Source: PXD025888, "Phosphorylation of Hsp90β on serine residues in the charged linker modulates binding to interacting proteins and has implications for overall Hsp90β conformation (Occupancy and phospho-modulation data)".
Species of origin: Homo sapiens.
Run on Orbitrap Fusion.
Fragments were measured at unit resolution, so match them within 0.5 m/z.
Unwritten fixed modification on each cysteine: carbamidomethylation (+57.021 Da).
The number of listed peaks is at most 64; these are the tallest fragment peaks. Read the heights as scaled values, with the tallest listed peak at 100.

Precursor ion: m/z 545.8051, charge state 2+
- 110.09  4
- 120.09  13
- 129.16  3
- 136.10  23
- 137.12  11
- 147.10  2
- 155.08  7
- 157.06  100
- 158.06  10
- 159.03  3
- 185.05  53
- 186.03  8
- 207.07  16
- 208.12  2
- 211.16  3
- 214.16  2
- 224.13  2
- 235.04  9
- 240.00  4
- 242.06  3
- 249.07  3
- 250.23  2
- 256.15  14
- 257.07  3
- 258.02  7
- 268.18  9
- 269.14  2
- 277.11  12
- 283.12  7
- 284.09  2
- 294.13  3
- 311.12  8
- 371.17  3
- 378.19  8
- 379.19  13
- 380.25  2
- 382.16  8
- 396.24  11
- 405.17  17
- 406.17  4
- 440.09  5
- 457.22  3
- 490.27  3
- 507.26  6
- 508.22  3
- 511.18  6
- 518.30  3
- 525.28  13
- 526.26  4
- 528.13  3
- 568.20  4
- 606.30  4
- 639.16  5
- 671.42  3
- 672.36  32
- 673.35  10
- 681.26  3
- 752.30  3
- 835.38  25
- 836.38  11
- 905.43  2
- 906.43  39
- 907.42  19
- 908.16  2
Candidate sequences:
1. ALAYFEQLK[Label:13C(6)15N(2)]	0.99
Modifications: a heavy SILAC label on K9 | Molecular formula: C46[13C]6H79N9[15N]2O14 | Calculated mass: 1089.5950 Da | Mass error: +0.6 ppm | Explained intensity: 66% | Protein: Exportin-T (XPOT, O43592) | Taxon: Homo sapiens | Residues whose order the peaks leave open: A1-L2
Matched peaks: 155.08 y1; 268.18 y2; 396.24 y3; 525.28 y4; 672.36 y5; 835.38 y6; 906.43 y7; 185.05 b2; 256.15 b3; 378.19 y3-H2O; 379.19 y3-NH3; 507.26 y4-H2O; 157.06 a2; 120.09 Imm-F; 136.10 Imm-Y; 380.25 y3-NH3 isotope; 526.26 y4 isotope; 673.35 y5 isotope; 836.38 y6 isotope; 907.42 y7 isotope